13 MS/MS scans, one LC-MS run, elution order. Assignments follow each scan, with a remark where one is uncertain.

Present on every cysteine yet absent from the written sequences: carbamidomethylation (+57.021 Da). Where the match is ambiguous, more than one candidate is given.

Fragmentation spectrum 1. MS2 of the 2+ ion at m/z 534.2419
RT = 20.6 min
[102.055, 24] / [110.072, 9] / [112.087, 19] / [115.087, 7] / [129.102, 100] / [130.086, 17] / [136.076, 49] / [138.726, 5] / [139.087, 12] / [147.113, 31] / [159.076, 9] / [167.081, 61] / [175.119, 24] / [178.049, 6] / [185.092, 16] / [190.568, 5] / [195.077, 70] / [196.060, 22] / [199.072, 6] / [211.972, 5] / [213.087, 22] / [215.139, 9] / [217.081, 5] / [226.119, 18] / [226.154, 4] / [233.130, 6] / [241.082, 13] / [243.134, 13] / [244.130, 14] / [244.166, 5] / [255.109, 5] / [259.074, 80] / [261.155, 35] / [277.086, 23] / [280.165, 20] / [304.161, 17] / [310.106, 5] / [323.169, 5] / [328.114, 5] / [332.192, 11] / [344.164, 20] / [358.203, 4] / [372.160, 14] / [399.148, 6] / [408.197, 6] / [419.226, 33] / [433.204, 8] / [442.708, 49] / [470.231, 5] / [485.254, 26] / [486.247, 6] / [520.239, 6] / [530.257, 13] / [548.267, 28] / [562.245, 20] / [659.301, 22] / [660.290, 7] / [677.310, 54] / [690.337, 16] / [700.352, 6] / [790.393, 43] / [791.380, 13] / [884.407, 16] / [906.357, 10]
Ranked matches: {"EM[Oxidation]IEESANK with an M+1 precursor": 0.99}
Molecular formula: C42H71N11O19S
Calculated monoisotopic mass: 1065.4648 Da
Intensity explained: 46%
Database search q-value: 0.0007
Precursor neutral mass: 1066.469 Da (M+1 peak)
Order taken from the database: E1-M2
Marked peaks:
102.055	a1+
129.102	y1-H2O+
130.086	y1-NH3+
147.113	y1+
213.087	b2-CH4SO+
244.130	y2-NH3+
259.074	b2-H2O+
261.155	y2+
277.086	b2+
332.192	y3+
372.160	b3-H2O+
419.226	y4+
530.257	y5-H2O+
548.267	y5+
659.301	y6-H2O+
660.290	y6-NH3+
677.310	y6+
790.393	y7+

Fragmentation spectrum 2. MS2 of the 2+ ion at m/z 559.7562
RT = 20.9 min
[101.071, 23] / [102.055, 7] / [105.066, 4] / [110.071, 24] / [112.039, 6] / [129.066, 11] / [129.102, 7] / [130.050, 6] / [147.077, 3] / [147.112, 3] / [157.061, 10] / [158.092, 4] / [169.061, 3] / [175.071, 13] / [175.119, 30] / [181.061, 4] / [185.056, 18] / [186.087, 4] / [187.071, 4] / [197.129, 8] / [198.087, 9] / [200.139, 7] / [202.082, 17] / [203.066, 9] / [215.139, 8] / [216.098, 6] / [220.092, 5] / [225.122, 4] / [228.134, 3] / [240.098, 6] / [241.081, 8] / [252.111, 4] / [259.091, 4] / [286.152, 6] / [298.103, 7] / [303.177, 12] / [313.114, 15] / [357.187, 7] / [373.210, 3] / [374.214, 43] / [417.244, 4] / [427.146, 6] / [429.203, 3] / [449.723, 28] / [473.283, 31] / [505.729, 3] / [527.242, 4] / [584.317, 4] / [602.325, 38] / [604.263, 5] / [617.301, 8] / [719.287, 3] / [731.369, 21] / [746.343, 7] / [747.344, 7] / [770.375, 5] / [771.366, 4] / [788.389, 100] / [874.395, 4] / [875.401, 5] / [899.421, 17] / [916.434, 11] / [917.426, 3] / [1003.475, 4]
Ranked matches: {"N[Deamidated]SQGEEVAQR": 0.98}
Molecular formula: C43H71N15O20
Calculated monoisotopic mass: 1117.5000 Da
Intensity explained: 68%
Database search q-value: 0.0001
Precursor neutral mass: 1117.498 Da
Order taken from the database: none
Marked peaks:
101.071	immonium Q
102.055	immonium E
158.092	y1-NH3+
169.061	int(GE-H2O)
175.071	a2+
175.119	y1+
185.056	b2-H2O+
186.087	int(QG)
187.071	int(GE)
198.087	int(SQ-H2O)
203.066	b2+
216.098	int(SQ)
241.081	int(EE-H2O)
259.091	int(EE)
286.152	y2-NH3+
303.177	y2+
313.114	b3-H2O+
357.187	y3-NH3+
374.214	y3+
449.723	y8-H2O++
473.283	y4+
584.317	y5-H2O+
602.325	y5+
731.369	y6+
770.375	y7-H2O+
771.366	y7-NH3+
788.389	y7+
899.421	y8-NH3+
1003.475	y9+

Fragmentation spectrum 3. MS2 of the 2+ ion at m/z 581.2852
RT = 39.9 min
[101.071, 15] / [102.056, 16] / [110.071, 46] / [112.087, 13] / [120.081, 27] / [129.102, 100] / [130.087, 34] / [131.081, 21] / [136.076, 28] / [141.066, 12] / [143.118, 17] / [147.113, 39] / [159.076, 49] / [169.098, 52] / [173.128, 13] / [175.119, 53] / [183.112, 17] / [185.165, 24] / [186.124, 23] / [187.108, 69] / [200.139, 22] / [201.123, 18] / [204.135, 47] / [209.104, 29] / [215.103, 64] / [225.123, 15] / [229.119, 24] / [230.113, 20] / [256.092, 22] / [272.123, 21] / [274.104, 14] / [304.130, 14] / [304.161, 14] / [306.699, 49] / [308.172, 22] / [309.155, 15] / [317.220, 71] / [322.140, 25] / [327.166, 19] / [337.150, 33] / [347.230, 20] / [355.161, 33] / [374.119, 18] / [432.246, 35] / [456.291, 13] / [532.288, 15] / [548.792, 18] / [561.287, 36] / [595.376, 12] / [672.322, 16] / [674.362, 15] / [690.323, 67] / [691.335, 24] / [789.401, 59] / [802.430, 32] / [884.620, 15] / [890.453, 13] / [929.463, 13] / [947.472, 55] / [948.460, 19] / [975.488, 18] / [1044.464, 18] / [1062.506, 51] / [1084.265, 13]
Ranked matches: {"VDGTVEEDLGK": 0.99}
Molecular formula: C48H80N12O21
Calculated monoisotopic mass: 1160.5561 Da
Intensity explained: 54%
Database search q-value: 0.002
Precursor neutral mass: 1160.556 Da
Order taken from the database: V5-E6
Marked peaks:
102.056	immonium E
129.102	y1-H2O+
130.087	y1-NH3+
131.081	int(GT-CO)
141.066	int(GT-H2O)
147.113	y1+
159.076	int(GT)
173.128	int(TV-CO)
183.112	int(TV-H2O)
186.124	y2-H2O+
187.108	a2+
201.123	int(TV)
204.135	y2+
215.103	b2+
229.119	int(VE)
256.092	int(DGT-H2O)
272.123	b3+
274.104	int(DGT)
317.220	y3+
355.161	b4-H2O+
374.119	int(EED)
432.246	y4+
561.287	y5+
672.322	y6-H2O+
789.401	y7+
890.453	y8+
929.463	y9-H2O+
947.472	y9+
1062.506	y10+

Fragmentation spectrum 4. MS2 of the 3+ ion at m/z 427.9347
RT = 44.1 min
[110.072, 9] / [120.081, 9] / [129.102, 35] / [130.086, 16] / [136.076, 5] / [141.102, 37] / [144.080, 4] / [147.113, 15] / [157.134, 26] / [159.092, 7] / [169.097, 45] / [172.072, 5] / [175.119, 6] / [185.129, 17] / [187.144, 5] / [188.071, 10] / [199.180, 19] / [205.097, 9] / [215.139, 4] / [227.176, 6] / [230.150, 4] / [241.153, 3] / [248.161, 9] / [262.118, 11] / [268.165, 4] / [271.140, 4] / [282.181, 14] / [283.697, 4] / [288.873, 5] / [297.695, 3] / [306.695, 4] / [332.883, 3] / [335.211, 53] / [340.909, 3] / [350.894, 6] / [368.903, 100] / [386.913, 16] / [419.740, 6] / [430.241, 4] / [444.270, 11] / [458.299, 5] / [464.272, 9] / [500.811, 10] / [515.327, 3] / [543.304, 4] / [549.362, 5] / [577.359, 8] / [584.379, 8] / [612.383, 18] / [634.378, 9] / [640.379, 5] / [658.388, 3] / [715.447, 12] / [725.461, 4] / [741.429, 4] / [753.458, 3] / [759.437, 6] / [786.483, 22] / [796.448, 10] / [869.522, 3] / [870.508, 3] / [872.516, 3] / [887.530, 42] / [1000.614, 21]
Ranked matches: {"PAILTATRPITK": 0.99}
Molecular formula: C58H104N16O16
Calculated monoisotopic mass: 1280.7816 Da
Intensity explained: 40%
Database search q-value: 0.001
Precursor neutral mass: 1280.782 Da
Order taken from the database: P1-A2, T7-R8, P9-I10
Marked peaks:
129.102	y1-H2O+
130.086	y1-NH3+
141.102	a2+
147.113	y1+
169.097	b2+
230.150	y2-H2O+
248.161	y2+
282.181	b3+
430.241	int(TATR)
444.270	y8++
458.299	y4+
500.811	y9++
715.447	y6+
786.483	y7+
869.522	y8-H2O+
870.508	y8-NH3+
887.530	y8+
1000.614	y9+

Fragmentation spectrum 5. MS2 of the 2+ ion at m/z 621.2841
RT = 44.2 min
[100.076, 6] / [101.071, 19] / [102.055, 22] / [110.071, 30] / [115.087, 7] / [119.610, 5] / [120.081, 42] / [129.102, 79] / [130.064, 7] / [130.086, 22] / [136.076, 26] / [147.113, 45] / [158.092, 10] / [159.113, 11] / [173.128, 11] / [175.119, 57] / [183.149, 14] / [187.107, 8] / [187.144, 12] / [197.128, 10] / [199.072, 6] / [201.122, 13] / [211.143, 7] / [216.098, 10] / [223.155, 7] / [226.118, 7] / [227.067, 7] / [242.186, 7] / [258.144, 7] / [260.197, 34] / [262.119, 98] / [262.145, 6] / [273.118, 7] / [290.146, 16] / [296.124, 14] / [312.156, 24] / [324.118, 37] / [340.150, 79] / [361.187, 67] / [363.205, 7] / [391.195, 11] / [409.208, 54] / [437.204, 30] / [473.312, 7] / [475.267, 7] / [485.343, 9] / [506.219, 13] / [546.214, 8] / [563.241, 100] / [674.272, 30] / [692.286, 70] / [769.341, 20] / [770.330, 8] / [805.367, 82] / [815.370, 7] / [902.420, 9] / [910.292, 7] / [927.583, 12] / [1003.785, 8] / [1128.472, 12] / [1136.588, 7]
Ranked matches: {"ID[Dehydrated]EPLEGSEDR": 0.70, "IDE[Dehydrated]PLEGSEDR": 0.15}
Precursor neutral mass: 1240.554 Da
Marked peaks (best match):
102.055	immonium E
158.092	y1-NH3+
175.119	y1+
273.118	y2-NH3+
290.146	y2+
312.156	a3+
324.118	int(D[Dehydrated]EP)
340.150	b3+
409.208	a4+
437.204	b4+
506.219	y4+
546.214	y5-NH3+
563.241	y5+
674.272	y6-H2O+
692.286	y6+
805.367	y7+
902.420	y8+
1128.472	y10+

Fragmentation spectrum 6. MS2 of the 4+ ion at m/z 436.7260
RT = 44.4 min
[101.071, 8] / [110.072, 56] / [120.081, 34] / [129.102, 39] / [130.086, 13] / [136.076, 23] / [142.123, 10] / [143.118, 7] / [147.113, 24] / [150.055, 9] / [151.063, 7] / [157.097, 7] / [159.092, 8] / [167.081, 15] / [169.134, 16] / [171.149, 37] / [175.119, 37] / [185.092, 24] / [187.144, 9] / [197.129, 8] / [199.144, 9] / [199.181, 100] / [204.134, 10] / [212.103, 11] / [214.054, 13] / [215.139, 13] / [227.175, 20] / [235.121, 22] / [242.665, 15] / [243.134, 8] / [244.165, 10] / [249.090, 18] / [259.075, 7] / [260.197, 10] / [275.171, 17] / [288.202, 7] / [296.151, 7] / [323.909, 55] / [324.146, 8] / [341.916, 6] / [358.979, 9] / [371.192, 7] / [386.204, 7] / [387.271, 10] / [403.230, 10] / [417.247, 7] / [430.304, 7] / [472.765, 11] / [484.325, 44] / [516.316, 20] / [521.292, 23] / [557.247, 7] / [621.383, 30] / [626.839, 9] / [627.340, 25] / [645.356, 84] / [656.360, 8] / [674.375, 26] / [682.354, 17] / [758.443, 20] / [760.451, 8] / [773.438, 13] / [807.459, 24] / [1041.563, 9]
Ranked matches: {"ITM[Oxidation]EPNPHWHPVLR with an M+1 precursor": 0.99}
Molecular formula: C79H119N23O20S
Calculated monoisotopic mass: 1741.8722 Da
Intensity explained: 30%
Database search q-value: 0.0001
Precursor neutral mass: 1742.875 Da (M+1 peak)
Order taken from the database: I1-T2, M3-E4, P5-N6
Marked peaks:
110.072	immonium H
159.092	immonium W
175.119	y1+
187.144	a2+
197.129	b2-H2O+
215.139	b2+
242.665	y4++
288.202	y2+
387.271	y3+
472.765	y7++
484.325	y4+
521.292	y8++
621.383	y5+
626.839	y10++
627.340	y10++ iso1
682.354	y11-H2O++
807.459	y6+
1041.563	y8+

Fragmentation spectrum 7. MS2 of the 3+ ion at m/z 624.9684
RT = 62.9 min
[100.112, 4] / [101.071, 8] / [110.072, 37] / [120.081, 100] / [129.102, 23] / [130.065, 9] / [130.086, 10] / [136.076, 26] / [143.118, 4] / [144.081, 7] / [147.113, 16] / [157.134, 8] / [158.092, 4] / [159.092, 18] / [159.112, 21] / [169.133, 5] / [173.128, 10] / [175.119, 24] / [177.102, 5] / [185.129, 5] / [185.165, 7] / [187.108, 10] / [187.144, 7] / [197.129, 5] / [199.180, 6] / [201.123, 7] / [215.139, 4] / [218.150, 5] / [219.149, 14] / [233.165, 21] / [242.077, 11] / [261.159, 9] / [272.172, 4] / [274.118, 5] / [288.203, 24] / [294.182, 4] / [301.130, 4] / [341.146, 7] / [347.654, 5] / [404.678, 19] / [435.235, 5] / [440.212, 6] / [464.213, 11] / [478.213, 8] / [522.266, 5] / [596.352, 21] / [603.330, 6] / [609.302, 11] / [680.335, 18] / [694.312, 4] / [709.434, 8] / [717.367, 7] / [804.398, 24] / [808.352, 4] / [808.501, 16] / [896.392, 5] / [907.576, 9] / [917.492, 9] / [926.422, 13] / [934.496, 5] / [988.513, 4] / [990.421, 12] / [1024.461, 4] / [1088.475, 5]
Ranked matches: {"TGNHFHNFISWQDLR with an M+1 precursor": 0.99}
Molecular formula: C85H118N26O23
Calculated monoisotopic mass: 1870.8863 Da
Intensity explained: 40%
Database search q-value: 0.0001
Precursor neutral mass: 1871.883 Da (M+1 peak)
Order taken from the database: T1-H6, W11-D13
Marked peaks:
101.071	immonium Q
110.072	immonium H
120.081	immonium F
158.092	y1-NH3+
159.092	immonium W
175.119	y1+
288.203	y2+
347.654	b6++
404.678	b7++
478.213	b8++
694.312	b6+
717.367	y5+
804.398	y6+
808.352	b7+
917.492	y7+

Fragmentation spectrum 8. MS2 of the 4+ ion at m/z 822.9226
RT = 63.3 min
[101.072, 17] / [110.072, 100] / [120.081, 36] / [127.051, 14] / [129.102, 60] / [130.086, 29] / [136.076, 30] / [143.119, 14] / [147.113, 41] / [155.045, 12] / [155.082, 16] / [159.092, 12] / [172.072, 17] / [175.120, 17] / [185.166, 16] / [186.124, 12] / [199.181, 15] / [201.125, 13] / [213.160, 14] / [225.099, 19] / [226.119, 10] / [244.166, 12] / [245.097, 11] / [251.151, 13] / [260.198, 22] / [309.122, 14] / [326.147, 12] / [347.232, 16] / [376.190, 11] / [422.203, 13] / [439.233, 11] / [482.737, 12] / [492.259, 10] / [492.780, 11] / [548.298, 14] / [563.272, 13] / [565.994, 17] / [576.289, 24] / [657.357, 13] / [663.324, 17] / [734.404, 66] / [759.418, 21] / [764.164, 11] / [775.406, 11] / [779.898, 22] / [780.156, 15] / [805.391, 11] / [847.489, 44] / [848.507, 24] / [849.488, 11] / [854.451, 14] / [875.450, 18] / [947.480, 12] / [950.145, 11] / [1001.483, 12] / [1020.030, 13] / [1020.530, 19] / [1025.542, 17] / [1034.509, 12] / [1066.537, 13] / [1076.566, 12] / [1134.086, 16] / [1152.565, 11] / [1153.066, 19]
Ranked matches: {"GNPGLHSPM[Oxidation]LDLDNDTRPSVLGHLSQTASLK with an M+2 precursor": 0.90}
Molecular formula: C139H228N42O48S
Calculated monoisotopic mass: 3285.6412 Da
Intensity explained: 61%
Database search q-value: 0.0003
Precursor neutral mass: 3287.661 Da (M+2 peak)
Order taken from the database: G1-N2, P3-G4, P8-L10, D13-G22, S25-A28
Marked peaks:
101.072	immonium Q
110.072	immonium H
129.102	y1-H2O+
130.086	y1-NH3+
147.113	y1+
155.045	b2-NH3+
155.082	int(PG)
172.072	b2+
185.166	int(VL-CO)
201.125	y4-NH3++
213.160	int(VL)
225.099	int(HS)
245.097	int(PM[Oxidation])
251.151	y5-H2O++
260.198	y2+
309.122	b4-NH3+
326.147	b4+
347.232	y3+
422.203	b5-NH3+
439.233	b5+
492.259	int(PGLHS)
492.780	y9++
548.298	a6+
576.289	b6+
663.324	b7+
734.404	y7+
847.489	y8+
875.450	y24+++
950.145	y26+++
1020.030	y19++
1020.530	y19++ iso1
1076.566	y20++
1134.086	y21++

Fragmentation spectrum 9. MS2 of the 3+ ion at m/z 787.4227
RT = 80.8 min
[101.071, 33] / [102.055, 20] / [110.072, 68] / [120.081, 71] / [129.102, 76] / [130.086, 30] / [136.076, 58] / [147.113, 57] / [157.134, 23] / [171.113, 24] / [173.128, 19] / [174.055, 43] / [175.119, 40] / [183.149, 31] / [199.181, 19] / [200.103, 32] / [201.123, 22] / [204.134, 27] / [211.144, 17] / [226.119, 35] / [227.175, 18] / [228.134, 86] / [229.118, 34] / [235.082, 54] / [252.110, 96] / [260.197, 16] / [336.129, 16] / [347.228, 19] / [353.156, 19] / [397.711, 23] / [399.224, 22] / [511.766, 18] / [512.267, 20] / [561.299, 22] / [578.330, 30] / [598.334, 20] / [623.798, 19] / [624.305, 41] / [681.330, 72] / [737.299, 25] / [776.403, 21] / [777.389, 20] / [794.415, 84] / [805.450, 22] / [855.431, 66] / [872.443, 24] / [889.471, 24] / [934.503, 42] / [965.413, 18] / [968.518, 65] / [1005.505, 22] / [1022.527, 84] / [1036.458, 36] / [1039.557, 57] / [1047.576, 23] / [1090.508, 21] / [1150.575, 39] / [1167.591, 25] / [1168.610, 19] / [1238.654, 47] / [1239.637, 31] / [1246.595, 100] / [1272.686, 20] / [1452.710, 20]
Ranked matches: {"NHTSALGLLDVAQALEQNHSLK with an M+1 precursor": 0.99}
Molecular formula: C101H167N31O34
Calculated monoisotopic mass: 2358.2292 Da
Intensity explained: 61%
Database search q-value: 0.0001
Precursor neutral mass: 2359.246 Da (M+1 peak)
Order taken from the database: N1-H2, S4-L6, L9-D10, A12-Q13, E16-Q17, N18-H19
Marked peaks:
101.071	immonium Q
102.055	immonium E
110.072	immonium H
129.102	y1-H2O+
130.086	y1-NH3+
147.113	y1+
171.113	int(LG)
173.128	int(SL-CO)
199.181	int(LL-CO)
200.103	int(AQ)
201.123	int(SL)
227.175	int(LL)
229.118	int(LD)
235.082	b2-NH3+
252.110	b2+
260.197	y2+
336.129	b3-NH3+
347.228	y3+
353.156	b3+
397.711	b8++
399.224	int(GLLD)
511.766	b10++
512.267	b10++ iso1
561.299	b11++
598.334	y5+
624.305	b6+
681.330	b7+
776.403	b8-H2O+
777.389	b8-NH3+
794.415	b8+
855.431	y7+
872.443	b17-H2O++
968.518	y8+
1005.505	b10-NH3+
1022.527	b10+
1039.557	y9+
1150.575	y10-NH3+
1238.654	y11+

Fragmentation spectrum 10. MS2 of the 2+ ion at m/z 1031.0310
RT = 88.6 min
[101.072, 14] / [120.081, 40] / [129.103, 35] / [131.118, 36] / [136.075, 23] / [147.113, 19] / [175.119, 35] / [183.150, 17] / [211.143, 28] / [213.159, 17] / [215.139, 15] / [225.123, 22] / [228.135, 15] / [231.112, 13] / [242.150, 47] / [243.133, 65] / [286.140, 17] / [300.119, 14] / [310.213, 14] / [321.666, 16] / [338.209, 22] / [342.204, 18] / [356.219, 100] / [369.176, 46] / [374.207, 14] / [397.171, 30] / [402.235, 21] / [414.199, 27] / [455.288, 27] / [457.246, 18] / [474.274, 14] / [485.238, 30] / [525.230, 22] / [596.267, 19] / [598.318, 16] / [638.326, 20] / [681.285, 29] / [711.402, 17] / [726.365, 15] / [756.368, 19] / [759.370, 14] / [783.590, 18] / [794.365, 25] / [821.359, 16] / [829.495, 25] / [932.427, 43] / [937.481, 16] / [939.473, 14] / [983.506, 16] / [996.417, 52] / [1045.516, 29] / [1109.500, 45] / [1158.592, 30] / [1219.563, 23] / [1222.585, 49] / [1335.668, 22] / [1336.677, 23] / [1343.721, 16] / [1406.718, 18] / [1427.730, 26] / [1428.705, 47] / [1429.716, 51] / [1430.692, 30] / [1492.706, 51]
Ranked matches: {"LQN[Deamidated]GLQALLISDLSNM[Oxidation]EGK": 0.95}
Molecular formula: C87H149N23O32S
Calculated monoisotopic mass: 2060.0460 Da
Intensity explained: 34%
Precursor neutral mass: 2060.047 Da
Order taken from the database: L1-Q2, N3-G4, L5-Q6, S11-D12, S14-G18
Marked peaks:
101.072	immonium Q
129.103	y1-H2O+
147.113	y1+
225.123	b2-NH3+
242.150	b2+
397.171	b4-NH3+
414.199	b4+
638.326	b6-NH3+
681.285	y6+
726.365	b7+
759.370	y14-NH3++
794.365	y7+
932.427	y9-CH4SO+
996.417	y9+
1109.500	y10+
1158.592	y11-CH4SO+
1222.585	y11+
1335.668	y12+
1336.677	y12+ iso1
1406.718	y13+

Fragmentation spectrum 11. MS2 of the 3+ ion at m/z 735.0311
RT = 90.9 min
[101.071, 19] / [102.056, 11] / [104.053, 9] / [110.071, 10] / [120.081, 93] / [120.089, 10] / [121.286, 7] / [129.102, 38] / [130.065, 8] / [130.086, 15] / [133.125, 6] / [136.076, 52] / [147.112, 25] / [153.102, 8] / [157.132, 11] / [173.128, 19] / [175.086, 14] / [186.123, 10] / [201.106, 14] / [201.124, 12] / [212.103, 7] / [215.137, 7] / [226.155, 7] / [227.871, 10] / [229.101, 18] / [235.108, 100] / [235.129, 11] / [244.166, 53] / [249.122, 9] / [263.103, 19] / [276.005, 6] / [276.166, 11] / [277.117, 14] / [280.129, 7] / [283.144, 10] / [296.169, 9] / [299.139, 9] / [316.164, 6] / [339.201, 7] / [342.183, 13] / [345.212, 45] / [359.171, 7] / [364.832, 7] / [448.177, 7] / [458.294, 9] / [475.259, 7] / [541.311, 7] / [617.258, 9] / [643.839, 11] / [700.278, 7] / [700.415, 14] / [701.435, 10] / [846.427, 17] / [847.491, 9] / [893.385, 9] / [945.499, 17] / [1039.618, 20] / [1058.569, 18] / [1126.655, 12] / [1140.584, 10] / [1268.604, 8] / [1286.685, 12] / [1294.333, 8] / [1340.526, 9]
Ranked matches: {"DFQGKPNFEEYFEILTPK with an M+1 precursor": 0.90}
Molecular formula: C104H148N22O31
Calculated monoisotopic mass: 2201.0681 Da
Intensity explained: 58%
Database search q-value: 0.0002
Precursor neutral mass: 2202.071 Da (M+1 peak)
Order taken from the database: D1-F2, Q3-G4, K5-Y11, E13-I14
Marked peaks:
101.071	immonium Q
102.056	immonium E
120.081	immonium F
129.102	y1-H2O+
130.086	y1-NH3+
136.076	immonium Y
147.112	y1+
186.123	int(GK)
212.103	int(PN)
215.137	int(LT)
226.155	y2-H2O+
235.108	a2+
244.166	y2+
249.122	int(FE-CO)
263.103	b2+
277.117	int(FE)
280.129	b5-NH3++
345.212	y3+
359.171	int(PNF)
448.177	b4+
458.294	y4+
617.258	int(PNFEE)
700.415	y6+
847.491	y7+

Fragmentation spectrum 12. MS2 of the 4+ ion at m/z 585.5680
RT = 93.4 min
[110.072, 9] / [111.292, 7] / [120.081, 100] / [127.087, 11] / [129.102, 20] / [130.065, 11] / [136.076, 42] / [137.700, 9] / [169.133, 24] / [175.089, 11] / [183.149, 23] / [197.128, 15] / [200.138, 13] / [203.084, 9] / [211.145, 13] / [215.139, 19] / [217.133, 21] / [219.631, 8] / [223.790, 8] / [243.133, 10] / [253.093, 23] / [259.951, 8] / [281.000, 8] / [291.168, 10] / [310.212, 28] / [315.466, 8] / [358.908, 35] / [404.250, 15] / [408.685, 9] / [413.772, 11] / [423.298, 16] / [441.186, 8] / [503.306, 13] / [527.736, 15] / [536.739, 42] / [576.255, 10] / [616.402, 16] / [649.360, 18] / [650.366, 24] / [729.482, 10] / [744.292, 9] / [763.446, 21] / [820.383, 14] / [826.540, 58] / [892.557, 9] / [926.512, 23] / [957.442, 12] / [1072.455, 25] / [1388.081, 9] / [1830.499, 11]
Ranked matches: {"DHPDHELIDPFPVPLVIIGSK with an M+1 precursor": 0.90}
Molecular formula: C109H168N26O31
Calculated monoisotopic mass: 2337.2369 Da
Intensity explained: 44%
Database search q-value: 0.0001
Precursor neutral mass: 2338.243 Da (M+1 peak)
Order taken from the database: D1-H2, P3-I8, P10-V13, V16-I17, G19-K21
Marked peaks:
110.072	immonium H
120.081	immonium F
129.102	y1-H2O+
253.093	b2+
291.168	y3+
310.212	int(VPL)
404.250	y4+
413.772	y8++
423.298	int(PLVI)
527.736	b9-H2O++
536.739	b9++
576.255	b10-H2O++
616.402	y6+
729.482	y7+
826.540	y8+
957.442	b8+

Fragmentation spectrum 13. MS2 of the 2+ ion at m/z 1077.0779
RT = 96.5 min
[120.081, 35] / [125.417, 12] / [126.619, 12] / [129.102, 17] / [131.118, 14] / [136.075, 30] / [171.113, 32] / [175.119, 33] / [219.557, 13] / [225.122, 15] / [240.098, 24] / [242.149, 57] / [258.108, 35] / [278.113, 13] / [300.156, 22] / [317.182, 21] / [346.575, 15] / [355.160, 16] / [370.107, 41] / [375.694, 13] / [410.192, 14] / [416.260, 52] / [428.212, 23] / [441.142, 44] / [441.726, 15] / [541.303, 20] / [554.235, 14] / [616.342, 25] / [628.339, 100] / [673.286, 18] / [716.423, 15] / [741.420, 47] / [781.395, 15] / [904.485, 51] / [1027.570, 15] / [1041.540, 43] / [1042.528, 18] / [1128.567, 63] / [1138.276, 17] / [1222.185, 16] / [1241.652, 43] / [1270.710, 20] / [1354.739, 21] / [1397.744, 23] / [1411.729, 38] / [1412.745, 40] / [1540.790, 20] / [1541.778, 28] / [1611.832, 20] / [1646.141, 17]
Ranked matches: {"AVEQLAEGLLSHYLPDLQR with an M+1 precursor": 0.99}
Molecular formula: C96H154N26O30
Calculated monoisotopic mass: 2151.1324 Da
Intensity explained: 57%
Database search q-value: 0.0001
Precursor neutral mass: 2152.141 Da (M+1 peak)
Order taken from the database: A1-V2, E7-G8, P15-D16, L17-Q18
Marked peaks:
136.075	immonium Y
171.113	b2+
175.119	y1+
240.098	int(EQ-H2O)
242.149	int(QL)
258.108	int(EQ)
300.156	b3+
416.260	y3+
428.212	b4+
541.303	b5+
628.339	y5+
741.420	y6+
904.485	y7+
1041.540	y8+
1128.567	y9+
1241.652	y10+
1354.739	y11+
1411.729	b13+
1540.790	y13+
1611.832	y14+

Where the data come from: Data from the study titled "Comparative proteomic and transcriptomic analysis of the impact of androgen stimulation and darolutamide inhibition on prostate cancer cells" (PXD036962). The specimen is from Homo sapiens. Experimental condition: strain: VCaP; material: prostate cancer cell line. Cleavage enzyme: trypsin. Which instrument and fragmentation? Q Exactive Plus and HCD.